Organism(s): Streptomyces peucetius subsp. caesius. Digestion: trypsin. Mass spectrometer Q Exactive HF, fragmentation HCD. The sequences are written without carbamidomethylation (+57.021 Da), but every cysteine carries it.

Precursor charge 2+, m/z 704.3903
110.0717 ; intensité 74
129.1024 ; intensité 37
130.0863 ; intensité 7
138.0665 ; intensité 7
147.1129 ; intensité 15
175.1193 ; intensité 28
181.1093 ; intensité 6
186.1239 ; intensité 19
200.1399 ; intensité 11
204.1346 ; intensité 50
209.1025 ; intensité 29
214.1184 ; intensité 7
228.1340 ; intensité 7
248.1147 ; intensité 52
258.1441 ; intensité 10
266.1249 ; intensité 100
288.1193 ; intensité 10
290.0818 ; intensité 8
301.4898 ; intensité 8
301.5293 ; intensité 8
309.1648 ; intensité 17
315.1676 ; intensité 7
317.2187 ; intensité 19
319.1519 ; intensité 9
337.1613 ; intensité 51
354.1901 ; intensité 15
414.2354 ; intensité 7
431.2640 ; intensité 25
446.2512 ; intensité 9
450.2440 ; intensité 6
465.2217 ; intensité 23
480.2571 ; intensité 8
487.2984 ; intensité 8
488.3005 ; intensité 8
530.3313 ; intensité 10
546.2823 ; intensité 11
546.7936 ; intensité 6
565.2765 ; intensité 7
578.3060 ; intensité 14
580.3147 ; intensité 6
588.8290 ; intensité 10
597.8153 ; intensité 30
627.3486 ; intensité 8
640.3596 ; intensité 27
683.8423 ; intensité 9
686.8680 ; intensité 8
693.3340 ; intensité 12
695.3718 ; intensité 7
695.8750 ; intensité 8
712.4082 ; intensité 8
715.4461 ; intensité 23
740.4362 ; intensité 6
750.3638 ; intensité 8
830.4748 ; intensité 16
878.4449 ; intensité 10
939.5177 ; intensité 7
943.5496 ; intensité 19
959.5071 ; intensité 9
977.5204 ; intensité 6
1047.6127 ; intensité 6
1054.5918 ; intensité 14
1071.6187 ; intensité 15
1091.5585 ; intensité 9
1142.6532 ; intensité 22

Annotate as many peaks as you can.
110.0717 [immonium H]; 129.1024 [y1-H2O]; 130.0863 [y1-NH3]; 147.1129 [y1]; 181.1093 [int(AH-CO)]; 186.1239 [y2-H2O]; 200.1399 [int(NI-CO)]; 204.1346 [y2]; 209.1025 [int(AH)]; 214.1184 [int(VN)]; 228.1340 [int(NI)]; 248.1147 [b3-H2O]; 266.1249 [b3]; 309.1648 [a4]; 317.2187 [y3]; 319.1519 [b4-H2O]; 337.1613 [b4]; 414.2354 [y4-NH3]; 431.2640 [y4]; 450.2440 [int(HAQL)]; 465.2217 [b5]; 480.2571 [b10-H2O^2]; 530.3313 [y5]; 546.2823 [b11^2]; 578.3060 [b6]; 640.3596 [y12^2]; 693.3340 [b7]; 695.8750 [prec-NH3^2]; 715.4461 [y7]; 830.4748 [y8]; 878.4449 [b9]; 943.5496 [y9]; 959.5071 [b10-H2O]; 977.5204 [b10]; 1054.5918 [y10-NH3]; 1071.6187 [y10]; 1091.5585 [b11]; 1142.6532 [y11]

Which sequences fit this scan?
GAHAQLDGKVNIGK (confidence 99%)

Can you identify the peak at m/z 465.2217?
The ion b5 accounts for m/z 465.2217: the first 5 residues (GAHAQ), charge 1+.

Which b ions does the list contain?
b3, b4, b5, b6, b7, b9, b10 and b11.

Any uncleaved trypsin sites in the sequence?
1 missed, following K9.